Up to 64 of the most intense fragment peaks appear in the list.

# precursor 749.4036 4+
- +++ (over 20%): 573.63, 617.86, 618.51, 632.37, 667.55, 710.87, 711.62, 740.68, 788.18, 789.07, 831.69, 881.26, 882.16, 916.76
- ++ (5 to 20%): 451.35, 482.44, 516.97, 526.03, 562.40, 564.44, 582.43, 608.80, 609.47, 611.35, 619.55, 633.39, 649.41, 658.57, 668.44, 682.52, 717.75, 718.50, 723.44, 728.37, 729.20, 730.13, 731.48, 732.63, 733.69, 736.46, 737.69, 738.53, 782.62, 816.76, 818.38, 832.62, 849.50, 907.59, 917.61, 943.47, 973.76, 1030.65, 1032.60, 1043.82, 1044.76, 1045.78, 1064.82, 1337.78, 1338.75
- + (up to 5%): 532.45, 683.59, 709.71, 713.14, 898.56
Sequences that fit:
- [TMTpro]-AGESSLGGSLAVSPNPSDK[TMTpro]PMTQR (prob. 0.99)
Molecular formula: C114[13C]14H214N32[15N]4O43S; Precursor error: +3.9 ppm; From protein: Membrane protein FAM174A (Fam174a, Q5FVQ7); Organism: Rattus norvegicus; Observed mass: 2993.585 Da; Order taken from the database: A1-E3, G7-L10, P14-N15, P16-K19, P20-R24
Matched peaks:
632.37 → y5
682.52 → y9++
788.18 → y11++ +PN
831.69 → y12++ +S
881.26 → y13++ +V
916.76 → y14++ +A
562.40 → b3 +[TMTpro]-AGE
649.41 → b4 +S
736.46 → b5 +S
849.50 → b6 +L
617.86 → b11++
667.55 → b12++ +V
710.87 → b13++ +S
907.59 → y14-H2O++
1032.60 → b9-H2O
633.39 → y5 isotope

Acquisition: In terms of species, the sample is from Rattus norvegicus. The peptides result from digestion with trypsin. Instrument = Orbitrap Fusion Lumos; fragmentation = CID. The fragment scans are low resolution (about ±0.5 m/z).